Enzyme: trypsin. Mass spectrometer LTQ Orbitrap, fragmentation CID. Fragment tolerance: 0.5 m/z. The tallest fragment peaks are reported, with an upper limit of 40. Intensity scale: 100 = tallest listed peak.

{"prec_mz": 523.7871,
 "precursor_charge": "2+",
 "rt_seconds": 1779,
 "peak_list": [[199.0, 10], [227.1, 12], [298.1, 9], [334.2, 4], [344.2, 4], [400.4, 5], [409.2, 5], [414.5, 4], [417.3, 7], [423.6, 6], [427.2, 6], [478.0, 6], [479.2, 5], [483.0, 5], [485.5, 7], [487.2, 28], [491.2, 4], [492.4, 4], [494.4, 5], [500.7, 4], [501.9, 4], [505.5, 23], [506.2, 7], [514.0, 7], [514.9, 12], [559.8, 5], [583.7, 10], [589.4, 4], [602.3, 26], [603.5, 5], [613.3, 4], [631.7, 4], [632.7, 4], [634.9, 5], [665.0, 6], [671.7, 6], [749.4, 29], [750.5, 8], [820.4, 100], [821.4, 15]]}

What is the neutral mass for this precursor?
The m/z less the proton mass (1.00728), all multiplied by 2, is 1045.560 Da.

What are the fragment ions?
m/z 487.2: y4
m/z 602.3: y5 +D
m/z 749.4: y6 +F
m/z 820.4: y7 +A
m/z 227.1: b2 +LL
m/z 298.1: b3 +A
m/z 427.2: b4-18
m/z 417.3: a4
m/z 514.9: prec-18^2+
m/z 603.5: y5 isotope
m/z 750.5: y6 isotope
m/z 821.4: y7 isotope

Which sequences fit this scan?
LLAFDPNTR - very strong, 99%

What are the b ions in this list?
b2 and b3.

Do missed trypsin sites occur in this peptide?
No missed cleavages.

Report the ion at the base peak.
What appears at m/z 820.4 is y7, namely the last 7 residues (AFDPNTR), charge 1+.